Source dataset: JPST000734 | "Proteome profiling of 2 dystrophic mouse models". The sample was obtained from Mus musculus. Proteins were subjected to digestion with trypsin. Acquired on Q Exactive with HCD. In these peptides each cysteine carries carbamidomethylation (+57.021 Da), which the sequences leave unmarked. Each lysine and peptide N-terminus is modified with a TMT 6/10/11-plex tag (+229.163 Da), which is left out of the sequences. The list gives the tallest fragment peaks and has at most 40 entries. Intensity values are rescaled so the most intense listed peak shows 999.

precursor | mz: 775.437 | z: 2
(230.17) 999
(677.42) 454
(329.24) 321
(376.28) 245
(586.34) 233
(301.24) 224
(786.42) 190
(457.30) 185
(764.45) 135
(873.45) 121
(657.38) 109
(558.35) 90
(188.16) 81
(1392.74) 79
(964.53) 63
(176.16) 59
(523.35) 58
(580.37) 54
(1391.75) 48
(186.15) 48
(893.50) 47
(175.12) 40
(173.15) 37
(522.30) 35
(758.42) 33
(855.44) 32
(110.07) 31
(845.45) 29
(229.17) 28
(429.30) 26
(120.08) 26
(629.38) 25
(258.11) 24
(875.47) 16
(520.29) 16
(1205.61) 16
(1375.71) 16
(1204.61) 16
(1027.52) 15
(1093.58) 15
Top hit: VQEAESPGFK
Match probability: 0.99
Chemical formula: C64[13C]8H114N14[15N]2O21 | Matched intensity: 88% | From protein: Sodium-dependent phosphate transporter 2 (Slc20a2, Q80UP8) | Protein's organism: Mus musculus
Fragment ions:
230.17	whole tag
677.42	y4
329.24	b1
376.28	y1
586.34	b3
301.24	a1
786.42	b5
457.30	b2
764.45	y5
873.45	b6
657.38	b4
558.35	a3
964.53	y7
523.35	y2
580.37	y3
893.50	y6
758.42	a5
855.44	b6-H2O
845.45	a6
429.30	a2
120.08	Imm-F
629.38	a4
258.11	internal QE
1205.61	y9-NH3 iso1
1204.61	y9-NH3
1027.52	b8
1093.58	y8